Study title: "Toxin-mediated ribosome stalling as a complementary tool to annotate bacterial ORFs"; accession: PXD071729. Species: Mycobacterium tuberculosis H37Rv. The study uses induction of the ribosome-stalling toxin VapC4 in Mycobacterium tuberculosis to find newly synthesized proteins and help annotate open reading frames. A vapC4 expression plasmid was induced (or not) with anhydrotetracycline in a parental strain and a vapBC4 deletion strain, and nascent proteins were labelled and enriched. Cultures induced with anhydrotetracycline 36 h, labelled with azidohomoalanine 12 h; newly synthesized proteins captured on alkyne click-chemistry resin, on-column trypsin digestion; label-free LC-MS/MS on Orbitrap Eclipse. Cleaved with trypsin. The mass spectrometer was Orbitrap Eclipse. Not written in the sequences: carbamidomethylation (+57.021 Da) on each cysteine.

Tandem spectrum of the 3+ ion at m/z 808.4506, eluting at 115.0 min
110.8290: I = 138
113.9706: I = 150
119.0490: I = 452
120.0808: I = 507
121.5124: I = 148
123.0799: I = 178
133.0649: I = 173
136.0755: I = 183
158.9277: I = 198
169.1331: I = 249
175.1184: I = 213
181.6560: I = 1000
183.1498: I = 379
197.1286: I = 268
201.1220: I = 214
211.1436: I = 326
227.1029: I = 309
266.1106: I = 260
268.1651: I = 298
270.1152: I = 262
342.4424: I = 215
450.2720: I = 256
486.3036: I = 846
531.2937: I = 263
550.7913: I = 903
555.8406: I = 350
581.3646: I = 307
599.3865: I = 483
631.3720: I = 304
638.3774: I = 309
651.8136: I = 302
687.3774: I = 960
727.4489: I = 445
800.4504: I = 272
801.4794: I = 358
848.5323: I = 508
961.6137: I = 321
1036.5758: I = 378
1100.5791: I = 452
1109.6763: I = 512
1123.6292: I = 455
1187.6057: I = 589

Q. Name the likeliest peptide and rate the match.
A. PVATVLGPLLFQSPEM[Oxidation]GALPTLR
Confidence: very high, 99%

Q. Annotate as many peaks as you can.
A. y_1+ (175.1184) | y_4+ (486.3036) | y_5+ (599.3865) | y_7+ (727.4489) | y_10+ (1100.5791) | y_10++ (550.7913) | y_11+ (1187.6057) | b_2+ (197.1286) | b_3+ (268.1651) | b_6+ (581.3646) | b_9+ (848.5323) | b_10+ (961.6137) | y_10-CH4SO+ (1036.5758) | b_5-H2O+ (450.2720) | a_2+ (169.1331) | internal-PL-CO (183.1498) | internal-TV (201.1220) | internal-PL (211.1436) | internal-PE (227.1029) | F immonium (120.0808)